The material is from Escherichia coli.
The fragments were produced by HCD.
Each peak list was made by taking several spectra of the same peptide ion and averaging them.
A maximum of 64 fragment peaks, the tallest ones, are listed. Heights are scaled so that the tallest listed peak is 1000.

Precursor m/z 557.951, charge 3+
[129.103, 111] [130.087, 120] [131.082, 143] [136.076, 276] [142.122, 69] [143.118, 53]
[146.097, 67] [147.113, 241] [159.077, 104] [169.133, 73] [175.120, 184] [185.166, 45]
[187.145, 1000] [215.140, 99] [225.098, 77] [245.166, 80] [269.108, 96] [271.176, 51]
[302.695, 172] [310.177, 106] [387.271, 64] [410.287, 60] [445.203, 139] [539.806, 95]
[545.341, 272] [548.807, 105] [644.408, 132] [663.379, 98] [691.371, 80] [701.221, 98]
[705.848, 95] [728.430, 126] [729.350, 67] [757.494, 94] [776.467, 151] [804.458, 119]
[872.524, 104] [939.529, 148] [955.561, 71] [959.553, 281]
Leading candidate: TIDDMHSDIVSAVIR
Probability: 99%
PTMs: none; Formula: C70H118N20O25S; Theoretical neutral mass: 1670.8298 Da; Bond coverage: 9 of 14; Residues the ladder does not order: T1-I2, D3-M5, S11-A12, V13-I14
Identified fragments: 131.08 (int. SA-CO), 159.08 (int. SA), 175.12 (y1), 187.15 (a2), 215.14 (b2), 225.10 (int. HS), 269.11 (int. MH), 271.18 (y2-NH3), 387.27 (y3), 539.81 (y10-H2O 2+), 545.34 (y5), 548.81 (y10 2+), 644.41 (y6), 729.35 (y13 2+), 757.49 (y7), 872.52 (y8), 959.55 (y9)